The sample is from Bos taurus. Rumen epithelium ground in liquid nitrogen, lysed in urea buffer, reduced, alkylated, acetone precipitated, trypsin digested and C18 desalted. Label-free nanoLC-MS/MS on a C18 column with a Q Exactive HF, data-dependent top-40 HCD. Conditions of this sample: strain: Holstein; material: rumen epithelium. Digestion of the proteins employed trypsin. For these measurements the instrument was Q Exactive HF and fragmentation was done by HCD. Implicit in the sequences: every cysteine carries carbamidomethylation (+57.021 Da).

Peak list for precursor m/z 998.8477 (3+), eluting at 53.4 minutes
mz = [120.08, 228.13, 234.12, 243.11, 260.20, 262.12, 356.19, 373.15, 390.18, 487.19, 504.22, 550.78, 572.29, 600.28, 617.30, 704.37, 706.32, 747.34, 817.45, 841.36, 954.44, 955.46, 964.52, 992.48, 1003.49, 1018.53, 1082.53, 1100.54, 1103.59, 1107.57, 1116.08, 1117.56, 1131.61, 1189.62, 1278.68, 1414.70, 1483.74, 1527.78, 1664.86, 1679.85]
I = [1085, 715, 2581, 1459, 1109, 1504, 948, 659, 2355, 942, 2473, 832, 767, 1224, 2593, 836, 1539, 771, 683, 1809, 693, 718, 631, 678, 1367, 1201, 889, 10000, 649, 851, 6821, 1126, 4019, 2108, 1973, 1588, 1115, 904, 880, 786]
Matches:
1. NFQNIFPPSATLHLSNIPPSISEDDLK | 0.90
Calculated mass: 2993.5135 Da
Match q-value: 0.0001
Species: Bos taurus
Measured neutral mass: 2993.521 Da
Fragment ions:
- 260.20: y2
- 706.32: y6
- 1003.49: y9
- 1100.54: y10
- 550.78: y10++
- 1414.70: y13
- 1527.78: y14
- 1664.86: y15
- 1116.08: y21++
- 1189.62: y22++
- 262.12: b2
- 390.18: b3
- 504.22: b4
- 617.30: b5
- 1082.53: y10-H2O
- 1107.57: y21-NH3++
- 373.15: b3-NH3
- 487.19: b4-NH3
- 600.28: b5-NH3
- 747.34: b6-NH3
- 234.12: a2
- 228.13: int. NI
- 243.11: int. QN
- 356.19: int. QNI
- 120.08: imm(F)